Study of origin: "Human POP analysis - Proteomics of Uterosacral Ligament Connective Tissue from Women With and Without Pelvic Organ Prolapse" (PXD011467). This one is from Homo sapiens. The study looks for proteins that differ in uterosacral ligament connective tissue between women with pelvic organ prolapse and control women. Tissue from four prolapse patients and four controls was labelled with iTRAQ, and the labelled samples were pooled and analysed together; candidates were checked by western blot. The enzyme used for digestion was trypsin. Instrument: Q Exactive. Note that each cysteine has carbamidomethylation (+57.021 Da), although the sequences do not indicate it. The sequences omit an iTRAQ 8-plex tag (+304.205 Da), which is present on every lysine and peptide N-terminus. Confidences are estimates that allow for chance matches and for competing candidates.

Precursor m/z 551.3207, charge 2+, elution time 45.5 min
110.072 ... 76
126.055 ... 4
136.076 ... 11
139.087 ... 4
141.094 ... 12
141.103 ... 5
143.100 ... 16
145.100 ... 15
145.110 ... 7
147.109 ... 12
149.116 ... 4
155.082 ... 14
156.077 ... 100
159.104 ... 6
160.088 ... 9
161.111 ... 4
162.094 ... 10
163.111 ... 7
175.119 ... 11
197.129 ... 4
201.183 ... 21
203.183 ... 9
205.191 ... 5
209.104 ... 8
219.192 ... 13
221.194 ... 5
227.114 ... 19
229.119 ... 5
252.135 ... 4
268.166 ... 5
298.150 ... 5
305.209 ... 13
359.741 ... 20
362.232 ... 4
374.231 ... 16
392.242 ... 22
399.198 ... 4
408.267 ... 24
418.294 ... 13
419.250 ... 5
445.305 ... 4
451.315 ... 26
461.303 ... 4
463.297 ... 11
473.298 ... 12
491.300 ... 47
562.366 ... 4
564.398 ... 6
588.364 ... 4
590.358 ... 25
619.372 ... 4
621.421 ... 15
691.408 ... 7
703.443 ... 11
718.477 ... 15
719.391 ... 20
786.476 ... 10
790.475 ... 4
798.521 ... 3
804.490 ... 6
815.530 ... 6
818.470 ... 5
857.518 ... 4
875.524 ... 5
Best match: WVLTAAH - 0.99
Elemental formula: C45[13C]7H80N13[15N]O12 | Error: -1.5 ppm | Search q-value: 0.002 | Cleavage: one end was not made by the enzyme | Order taken from the database: W1-V2
Fragment matches: immonium H 110.072; y1 156.077; y2-H2O 209.104; y2 227.114; y3 298.150; y4 399.198; a1 463.297; a2 562.366; b2 590.358; b3 703.443; b4-H2O 786.476; b4 804.490; b5-H2O 857.518; b5 875.524